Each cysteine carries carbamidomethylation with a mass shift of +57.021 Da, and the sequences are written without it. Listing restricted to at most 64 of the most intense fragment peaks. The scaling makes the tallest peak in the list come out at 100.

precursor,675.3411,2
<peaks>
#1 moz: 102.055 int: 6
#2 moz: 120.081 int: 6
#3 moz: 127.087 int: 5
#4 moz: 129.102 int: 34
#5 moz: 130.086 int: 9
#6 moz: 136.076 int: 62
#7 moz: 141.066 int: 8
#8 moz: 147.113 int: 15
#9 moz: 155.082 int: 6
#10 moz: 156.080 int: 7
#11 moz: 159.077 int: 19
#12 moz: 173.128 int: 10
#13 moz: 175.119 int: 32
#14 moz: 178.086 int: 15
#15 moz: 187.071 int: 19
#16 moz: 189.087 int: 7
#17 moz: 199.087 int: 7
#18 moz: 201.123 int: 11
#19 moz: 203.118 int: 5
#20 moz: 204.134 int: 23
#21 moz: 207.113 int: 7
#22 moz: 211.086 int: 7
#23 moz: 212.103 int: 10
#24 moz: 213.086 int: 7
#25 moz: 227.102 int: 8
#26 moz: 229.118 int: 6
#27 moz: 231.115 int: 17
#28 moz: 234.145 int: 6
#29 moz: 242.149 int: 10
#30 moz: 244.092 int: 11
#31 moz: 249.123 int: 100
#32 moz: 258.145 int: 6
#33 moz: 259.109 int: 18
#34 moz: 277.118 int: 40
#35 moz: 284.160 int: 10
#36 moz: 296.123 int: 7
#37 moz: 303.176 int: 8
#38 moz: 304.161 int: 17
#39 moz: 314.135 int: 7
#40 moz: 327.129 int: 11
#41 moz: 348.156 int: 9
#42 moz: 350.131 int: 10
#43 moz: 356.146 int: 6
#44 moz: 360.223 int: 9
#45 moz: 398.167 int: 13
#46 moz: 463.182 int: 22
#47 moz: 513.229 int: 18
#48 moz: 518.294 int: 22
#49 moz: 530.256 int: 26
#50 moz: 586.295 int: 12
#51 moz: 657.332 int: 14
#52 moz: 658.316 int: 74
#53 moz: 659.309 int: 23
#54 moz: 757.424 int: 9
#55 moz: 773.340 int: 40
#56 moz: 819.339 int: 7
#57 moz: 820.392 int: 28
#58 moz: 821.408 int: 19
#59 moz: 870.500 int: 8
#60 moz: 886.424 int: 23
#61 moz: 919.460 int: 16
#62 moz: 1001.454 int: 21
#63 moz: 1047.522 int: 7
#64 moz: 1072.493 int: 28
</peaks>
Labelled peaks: 147.113 is y1 | 204.134 is y2 | 360.223 is y4 | 518.294 is y6 | 187.071 is b2 | 244.092 is b3 | 129.102 is y1-H2O | 130.086 is y1-NH3 | 757.424 is y9-CH4SO | 870.500 is y10-CH4SO | 327.129 is b4-H2O | 398.167 is b5-H2O | 159.077 is a2
Leading candidate: DAGTALM[Oxidation]GVGTGVGK (prob. 99%)
PTMs: oxidation on M7
Formula: C55H96N16O21S
Precursor error: +1.5 ppm
Intensity explained: 19%
Source protein: Cell division protein FtsZ (PHATRDRAFT_56595, B7G5F6)
Location: 280-294
Observed mass: 1348.668 Da

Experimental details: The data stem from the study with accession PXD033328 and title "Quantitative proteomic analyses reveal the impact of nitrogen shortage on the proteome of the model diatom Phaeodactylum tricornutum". Taxonomy: Phaeodactylum tricornutum. Recorded for this sample: strain: Pt1 CCMP2561; material: cells; time: 7 days. Digest: trypsin. The peptide ions were fragmented by HCD; the mass spectrometer was Q Exactive HF.